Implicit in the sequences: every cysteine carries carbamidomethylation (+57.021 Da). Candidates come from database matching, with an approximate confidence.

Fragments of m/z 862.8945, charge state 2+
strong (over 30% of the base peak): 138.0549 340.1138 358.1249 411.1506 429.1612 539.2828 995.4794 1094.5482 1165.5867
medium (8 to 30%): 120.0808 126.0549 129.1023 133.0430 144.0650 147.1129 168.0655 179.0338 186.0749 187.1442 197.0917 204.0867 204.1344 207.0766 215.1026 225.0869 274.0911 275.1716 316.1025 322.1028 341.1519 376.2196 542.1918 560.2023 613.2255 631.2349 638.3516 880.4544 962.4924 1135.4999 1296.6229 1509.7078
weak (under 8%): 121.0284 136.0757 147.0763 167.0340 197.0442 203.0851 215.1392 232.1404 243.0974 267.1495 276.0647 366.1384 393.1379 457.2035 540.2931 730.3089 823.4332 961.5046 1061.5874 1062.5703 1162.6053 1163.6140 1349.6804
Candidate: (ac)-EADAMAVDGGQVYTAGK
ID confidence: 65%
Measured neutral mass: 1723.774 Da
Peak labels: y_1-18 129.1023, Imm-Y 136.0757, a_1 144.0650, y_1 147.1129, int AM 203.0851, y_2 204.1344, a_2 215.1026, b_2-18 225.0869, b_2 243.0974, y_3 275.1716, b_3-18 340.1138, b_3 358.1249, y_4 376.2196, b_4-18 411.1506, b_4 429.1612, y_5 539.2828, b_5-18 542.1918, b_5 560.2023, b_6-18 613.2255, b_6 631.2349, y_6 638.3516, b_7 730.3089, y_8 823.4332, y_9 880.4544, y_10 995.4794, y_11 1094.5482, y_12 1165.5867, y_13 1296.6229

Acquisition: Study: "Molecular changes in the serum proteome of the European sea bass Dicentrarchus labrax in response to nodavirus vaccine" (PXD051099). Organism of origin: Dicentrarchus labrax. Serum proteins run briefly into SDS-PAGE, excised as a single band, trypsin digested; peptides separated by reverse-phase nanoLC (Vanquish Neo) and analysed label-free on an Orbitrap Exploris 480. Recorded for this sample: material: blood serum. Enzyme: trypsin. Recorded on Orbitrap Exploris 480.